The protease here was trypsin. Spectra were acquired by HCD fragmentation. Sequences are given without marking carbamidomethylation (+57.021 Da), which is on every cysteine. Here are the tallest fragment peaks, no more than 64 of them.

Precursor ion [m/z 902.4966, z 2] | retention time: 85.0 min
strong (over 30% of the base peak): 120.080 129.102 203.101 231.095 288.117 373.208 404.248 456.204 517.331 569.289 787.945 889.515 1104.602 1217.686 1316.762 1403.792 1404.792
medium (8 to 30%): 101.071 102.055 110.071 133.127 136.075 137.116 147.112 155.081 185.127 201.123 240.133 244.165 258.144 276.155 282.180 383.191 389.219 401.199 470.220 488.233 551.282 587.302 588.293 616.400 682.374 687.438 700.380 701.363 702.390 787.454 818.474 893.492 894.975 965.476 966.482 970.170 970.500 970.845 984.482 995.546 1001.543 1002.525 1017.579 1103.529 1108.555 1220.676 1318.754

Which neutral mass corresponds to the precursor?
1802.979 Da, from (m/z − 1.00728) × 2.

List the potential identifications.
TEGLSVLSQAMAVIKEK
Posterior probability: 0.99

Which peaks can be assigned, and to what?
1104.602 y10
288.117 b3
1217.686 y11
1404.792 y13 13C
1403.792 y13
404.248 y3
231.095 b2
569.289 b6-H2O
129.102 y1-H2O
517.331 y4
373.208 a4
889.515 y8
203.101 a2
1316.762 y12
787.454 y15^2
1017.579 y9
818.474 y7
401.199 b4
470.220 b5-H2O
687.438 y6
587.302 b6
702.390 y13^2
893.492 precursor-H2O^2
488.233 b5
276.155 y2
258.144 y2-H2O
682.374 b7-H2O
147.112 y1
101.071 Imm-Q
616.400 y5
700.380 b7
201.123 internal LS
383.191 b4-H2O
102.055 Imm-E

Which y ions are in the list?
y1, y2, y3, y4, y5, y6, y7, y8, y9, y10, y11, y12, y13 and y15.

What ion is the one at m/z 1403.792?
m/z 1403.792, ion y13, the last 13 residues (SVLSQAMAVIKEK), charge 1+.

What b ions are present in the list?
b2, b3, b4, b5, b6 and b7.